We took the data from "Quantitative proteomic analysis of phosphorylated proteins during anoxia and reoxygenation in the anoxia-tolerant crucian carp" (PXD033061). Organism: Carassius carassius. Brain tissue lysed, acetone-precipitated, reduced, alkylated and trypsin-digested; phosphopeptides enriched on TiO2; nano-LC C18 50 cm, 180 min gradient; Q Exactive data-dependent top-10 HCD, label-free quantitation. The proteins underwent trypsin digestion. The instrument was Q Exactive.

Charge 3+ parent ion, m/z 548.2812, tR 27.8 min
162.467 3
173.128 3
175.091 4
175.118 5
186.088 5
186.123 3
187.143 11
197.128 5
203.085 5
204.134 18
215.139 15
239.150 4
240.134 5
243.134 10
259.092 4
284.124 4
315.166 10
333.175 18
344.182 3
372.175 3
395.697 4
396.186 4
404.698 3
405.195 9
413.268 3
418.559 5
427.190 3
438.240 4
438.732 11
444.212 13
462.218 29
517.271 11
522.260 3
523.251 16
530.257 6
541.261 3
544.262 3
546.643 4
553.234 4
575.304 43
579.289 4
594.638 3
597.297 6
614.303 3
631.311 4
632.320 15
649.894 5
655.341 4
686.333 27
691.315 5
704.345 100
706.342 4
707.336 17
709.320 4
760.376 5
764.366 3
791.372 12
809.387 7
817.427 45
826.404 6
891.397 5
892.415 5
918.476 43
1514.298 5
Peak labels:
186.088 → internal GQ
186.123 → y_2-H2O
187.143 → internal TL-CO
197.128 → internal TL-H2O
204.134 → y_2
215.139 → internal TL
239.150 → b_2-H2O
240.134 → b_2-NH3
243.134 → internal LE
259.092 → internal EE
284.124 → internal GPE
315.166 → y_3-H2O
333.175 → y_3
344.182 → internal TLE
372.175 → internal EIE
404.698 → b_8-H2O²⁺
405.195 → b_8-NH3²⁺
444.212 → y_4-H2O
462.218 → y_4
523.251 → b_5-NH3
575.304 → y_5
579.289 → b_6-H2O
597.297 → b_6
686.333 → y_6-H2O
704.345 → y_6
817.427 → y_7
826.404 → b_8
918.476 → y_8
Match: QKGPEGQTLEIEEGK (confident, 99%)
Modified residues: none
Chemical formula: C69H115N19O27
Theoretical neutral mass: 1641.8210 Da
Mass error: +0.5 ppm
Share of listed intensity explained: 70%
Backbone bonds with an ion: 8 of 14
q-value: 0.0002
Order taken from the database: Q1-G6, G14-K15